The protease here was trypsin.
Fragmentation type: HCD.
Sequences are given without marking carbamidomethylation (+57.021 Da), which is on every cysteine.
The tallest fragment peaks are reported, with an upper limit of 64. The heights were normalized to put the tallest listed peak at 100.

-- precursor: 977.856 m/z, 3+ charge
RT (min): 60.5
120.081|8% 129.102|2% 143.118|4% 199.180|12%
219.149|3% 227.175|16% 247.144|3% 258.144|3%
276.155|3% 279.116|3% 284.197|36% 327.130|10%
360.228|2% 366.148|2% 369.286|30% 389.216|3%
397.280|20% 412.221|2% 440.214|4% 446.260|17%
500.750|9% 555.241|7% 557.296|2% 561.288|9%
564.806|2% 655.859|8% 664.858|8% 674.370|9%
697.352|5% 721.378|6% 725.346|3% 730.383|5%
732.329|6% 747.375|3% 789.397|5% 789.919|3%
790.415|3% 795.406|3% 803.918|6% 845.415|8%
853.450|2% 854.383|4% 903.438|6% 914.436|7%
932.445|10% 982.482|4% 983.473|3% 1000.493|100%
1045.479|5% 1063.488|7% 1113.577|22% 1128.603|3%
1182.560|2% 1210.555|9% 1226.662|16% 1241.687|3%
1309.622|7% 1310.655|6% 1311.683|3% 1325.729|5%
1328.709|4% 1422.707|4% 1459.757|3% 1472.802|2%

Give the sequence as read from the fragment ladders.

Precursor: m/z 977.856; charge: 3+; neutral mass: 2930.546 Da.

y series read C-terminus first; origin at water plus a proton (19.018):
y2 276.155: +257.137 = maybe E + K, or R + T; order not shown
y4 446.260: +170.105 = maybe A + V, or G + L/I; order not shown
y5 561.288: +115.028 = D
y6 674.370: +113.082 = L/I
y7 789.397: +115.027 = D
y8 903.438: +114.041 = N
y9 1000.493: +97.055 = P
y10 1113.577: +113.084 = L/I
y11 1226.662: +113.085 = L/I
y12 1325.729: +99.067 = V
y13 1472.802: +147.073 = F
What is left from the last y ion to MH+: 1458.75 = a gap that this step does not resolve

We read the b series from the N-terminus, starting from a proton (1.007):
b2 227.175: +226.168 = possibly L/I + L/I
b3 284.197: +57.022 = G
b4 397.280: +113.083 = L/I
b? 1128.603: +731.323 = a gap that this step does not resolve
b? 1241.687: +113.084 = L/I
b? 1328.709: +87.022 = S
b? 1459.757: +131.048 = M

Sequence with mass gaps: [226.168 Da]GL[731.323 Da]LSMFVLLPNDLD[170.105 Da][257.137 Da]. Read L as L or I.

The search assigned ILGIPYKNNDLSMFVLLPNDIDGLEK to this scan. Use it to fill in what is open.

226.168: IL, 226.168 by calculation
731.323: PYKNND, 731.324 by calculation
170.105: GL, 170.106 by calculation
257.137: EK, 257.138 by calculation
Whole peptide: calculated 2930.546 Da, measured 2930.546.

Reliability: almost certain
Peaks accounted for:
276.155: y2 +EK
446.260: y4 +GL
561.288: y5 +D
674.370: y6 +I
789.397: y7 +D
903.438: y8 +N
1000.493: y9 +P
500.750: y9 2+
1113.577: y10 +L
557.296: y10 2+
1226.662: y11 +L
1325.729: y12 +V
1472.802: y13 +F
227.175: b2 +IL
284.197: b3 +G
397.280: b4 +I
1128.603: b10
564.806: b10 2+
1241.687: b11 +L
1328.709: b12 +S
664.858: b12 2+
1459.757: b13 +M
730.383: b13 2+
803.918: b14 2+ +F
853.450: b15 2+ +V
129.102: y1-H2O
258.144: y2-H2O
982.482: y9-H2O
983.473: y9-NH3
1311.683: b12-NH3
655.859: b12-H2O 2+
721.378: b13-H2O 2+
795.406: b14-NH3 2+
199.180: a2
369.286: a4
219.149: FV-CO internal
247.144: FV internal
279.116: MF internal
327.130: PND internal
360.228: FVL internal
366.148: SMF internal
389.216: PYK internal
440.214: LPND internal
555.241: PNDID internal
732.329: PYKNND internal
120.081: imm F